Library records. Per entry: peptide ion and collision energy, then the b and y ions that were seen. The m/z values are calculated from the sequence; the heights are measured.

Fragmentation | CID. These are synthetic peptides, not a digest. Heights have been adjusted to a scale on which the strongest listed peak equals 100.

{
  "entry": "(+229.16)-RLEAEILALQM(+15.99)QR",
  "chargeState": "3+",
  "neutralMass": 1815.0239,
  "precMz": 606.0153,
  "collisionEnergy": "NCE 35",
  "peakList": {"303.178": [20.0, "y2"], "314.703": [20.0, "b3 2+"], "414.742": [70.0, "b5 2+"], "450.213": [10.0, "y3"], "471.285": [60.0, "b6 2+"], "527.827": [100.0, "b7 2+"], "563.345": [80.0, "b8 2+"], "578.271": [40.0, "y4"], "619.887": [40.0, "b9 2+"], "628.398": [10.0, "b3"], "683.916": [30.0, "b10 2+"], "691.356": [30.0, "y5"], "762.393": [40.0, "y6"], "821.463": [10.0, "b12 2+"], "828.478": [10.0, "b5"], "875.477": [20.0, "y7"], "988.561": [10.0, "y8"], "1054.646": [10.0, "b7"]}
}

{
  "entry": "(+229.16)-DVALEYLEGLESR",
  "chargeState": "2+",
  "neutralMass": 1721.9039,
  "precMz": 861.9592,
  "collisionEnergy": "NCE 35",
  "peakList": {"262.151": [17.0, "y2"], "345.197": [56.0, "b1"], "345.674": [3.0, "y6 2+"], "391.194": [2.0, "y3"], "444.266": [36.0, "b2"], "504.278": [3.0, "y4"], "515.303": [62.0, "b3"], "561.299": [77.0, "y5"], "628.387": [46.0, "b4"], "690.342": [19.0, "y6"], "757.429": [100.0, "b5"], "803.426": [23.0, "y7"], "920.493": [72.0, "b6"], "966.489": [88.0, "y8"], "1033.577": [48.0, "b7"], "1095.532": [57.0, "y9"], "1162.619": [78.0, "b8"], "1208.616": [52.0, "y10"], "1219.641": [27.0, "b9"], "1279.653": [77.0, "y11"], "1332.725": [18.0, "b10"], "1378.721": [52.0, "y12"], "1461.767": [38.0, "b11"], "1548.799": [7.0, "b12"]}
}

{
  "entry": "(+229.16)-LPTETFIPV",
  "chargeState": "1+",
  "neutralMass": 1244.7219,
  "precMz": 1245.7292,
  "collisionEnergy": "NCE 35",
  "peakList": {"576.339": [1.0, "y5"], "670.397": [4.0, "b4"], "771.445": [5.0, "b5"], "903.482": [1.0, "y8"], "918.513": [35.0, "b6"], "1031.597": [100.0, "b7"], "1128.650": [1.0, "b8"]}
}

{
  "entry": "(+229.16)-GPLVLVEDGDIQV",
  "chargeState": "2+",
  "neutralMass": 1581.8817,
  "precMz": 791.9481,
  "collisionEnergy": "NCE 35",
  "peakList": {"246.145": [14.5, "y2"], "359.229": [4.3, "y3"], "497.328": [5.8, "b3"], "531.277": [2.9, "y5"], "596.397": [43.5, "b4"], "646.304": [15.9, "y6"], "709.481": [40.6, "b5"], "775.347": [27.5, "y7"], "808.549": [89.9, "b6"], "874.415": [13.0, "y8"], "937.592": [43.5, "b7"], "987.499": [14.5, "y9"], "1052.619": [13.0, "b8"], "1086.568": [2.9, "y10"], "1109.640": [4.3, "b9"], "1224.667": [60.9, "b10"], "1337.751": [100.0, "b11"]}
}

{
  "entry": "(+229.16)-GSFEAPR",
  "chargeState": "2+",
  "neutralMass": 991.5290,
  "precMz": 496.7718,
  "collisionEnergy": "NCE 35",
  "peakList": {"175.119": [13.0, "y1"], "272.172": [7.0, "y2"], "287.192": [3.0, "b1"], "343.209": [67.0, "y3"], "374.224": [6.0, "b2"], "472.251": [4.0, "y4"], "521.292": [11.0, "b3"], "619.320": [4.0, "y5"], "650.335": [100.0, "b4"], "706.352": [4.0, "y6"], "721.372": [54.0, "b5"], "818.425": [8.0, "b6"]}
}

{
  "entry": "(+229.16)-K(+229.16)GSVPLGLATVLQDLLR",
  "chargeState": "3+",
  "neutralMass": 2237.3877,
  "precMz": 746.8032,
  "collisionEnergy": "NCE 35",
  "peakList": {"288.203": [2.0, "y2"], "294.218": [1.0, "b1 2+"], "322.728": [3.0, "b2 2+"], "366.244": [27.0, "b3 2+"], "401.287": [60.0, "y3"], "415.779": [60.0, "b4 2+"], "464.305": [11.0, "b5 2+"], "516.314": [9.0, "y4"], "520.847": [39.0, "b6 2+"], "549.358": [79.0, "b7 2+"], "587.428": [2.0, "b1"], "605.900": [84.0, "b8 2+"], "641.418": [100.0, "b9 2+"], "644.373": [26.0, "y5"], "691.942": [43.0, "b10 2+"], "704.930": [13.0, "y13 2+"], "731.482": [9.0, "b3"], "757.457": [49.0, "y6"], "797.980": [13.0, "y15 2+"], "830.550": [42.0, "b4"], "856.525": [29.0, "y7"], "862.048": [10.0, "b13 2+"], "919.561": [44.0, "b14 2+"], "957.573": [57.0, "y8"], "976.103": [9.0, "b15 2+"], "1028.610": [48.0, "y9"], "1032.645": [8.0, "b16 2+"], "1040.687": [18.0, "b6"], "1097.708": [4.0, "b7"], "1141.694": [8.0, "y10"], "1198.715": [27.0, "y11"], "1210.792": [4.0, "b8"], "1281.829": [3.0, "b9"], "1311.799": [3.0, "y12"], "1408.852": [28.0, "y13"]}
}

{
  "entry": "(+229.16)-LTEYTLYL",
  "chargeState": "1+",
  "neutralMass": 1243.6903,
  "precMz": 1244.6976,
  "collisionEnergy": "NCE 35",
  "peakList": {"444.302": [4.0, "b2"], "573.345": [22.0, "b3"], "736.408": [28.0, "b4"], "837.456": [55.0, "b5"], "950.540": [95.0, "b6"], "1113.603": [100.0, "b7"]}
}